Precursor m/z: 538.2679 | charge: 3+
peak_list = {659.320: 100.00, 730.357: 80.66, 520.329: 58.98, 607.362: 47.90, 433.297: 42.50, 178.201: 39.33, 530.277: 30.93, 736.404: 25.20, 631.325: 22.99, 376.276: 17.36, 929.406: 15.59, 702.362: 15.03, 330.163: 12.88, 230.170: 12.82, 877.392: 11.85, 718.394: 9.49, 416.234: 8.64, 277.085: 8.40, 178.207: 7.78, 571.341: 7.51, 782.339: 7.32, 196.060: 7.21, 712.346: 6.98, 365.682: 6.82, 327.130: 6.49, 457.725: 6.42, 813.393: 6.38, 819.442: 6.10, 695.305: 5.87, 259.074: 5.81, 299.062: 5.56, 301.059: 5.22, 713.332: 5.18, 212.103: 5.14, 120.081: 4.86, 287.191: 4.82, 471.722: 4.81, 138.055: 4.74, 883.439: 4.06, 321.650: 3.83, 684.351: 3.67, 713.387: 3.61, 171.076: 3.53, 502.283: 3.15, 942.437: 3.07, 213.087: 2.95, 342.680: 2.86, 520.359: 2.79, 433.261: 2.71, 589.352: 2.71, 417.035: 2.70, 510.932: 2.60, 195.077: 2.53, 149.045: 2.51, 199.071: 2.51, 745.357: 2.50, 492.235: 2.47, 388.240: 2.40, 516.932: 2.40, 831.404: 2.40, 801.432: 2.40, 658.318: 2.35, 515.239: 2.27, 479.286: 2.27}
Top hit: (tmt)-GENEAM(ox)ESSGK(tmt), probability 0.99
Theoretical neutral mass: 1611.7816 Da
Mass error: +0.2 ppm
Matched intensity: 72%
Protein match: CCR4-NOT transcription complex subunit 10 (Cnot10, Q8BH15)
Protein positions: 618-628
Organism: Mus musculus
Measured neutral mass: 1611.782 Da
Ions assigned: tag ion = 230.170; internal M(ox)E-H2O = 259.074; internal M(ox)E = 277.085; b1 = 287.191; y1 = 376.276; a2 = 388.240; b2 = 416.234; y2 = 433.297; a3 = 502.283; precursor-CH4SO^3+ = 516.932; y3 = 520.329; b3 = 530.277; y4-H2O = 589.352; y4 = 607.362; a4 = 631.325; b4 = 659.320; a5 = 702.362; b5-H2O = 712.346; b5-NH3 = 713.332; y5-H2O = 718.394; b5 = 730.357; y5 = 736.404; b6-CH4SO = 813.393; y6-CH4SO = 819.442; b6 = 877.392; y6 = 883.439; b7-CH4SO = 942.437

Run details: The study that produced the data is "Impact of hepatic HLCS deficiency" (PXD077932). Biological source: Mus musculus. Experimental condition: run type: fraction series; material: liver; genotype: Hlcs floxed; time: 24 h fasted; tmt mix: eGFP-injected control and iCre-injected Hlcs liver knockout; fraction: 4. Digestion protease: trypsin. Which instrument and fragmentation? Orbitrap Fusion Lumos and HCD.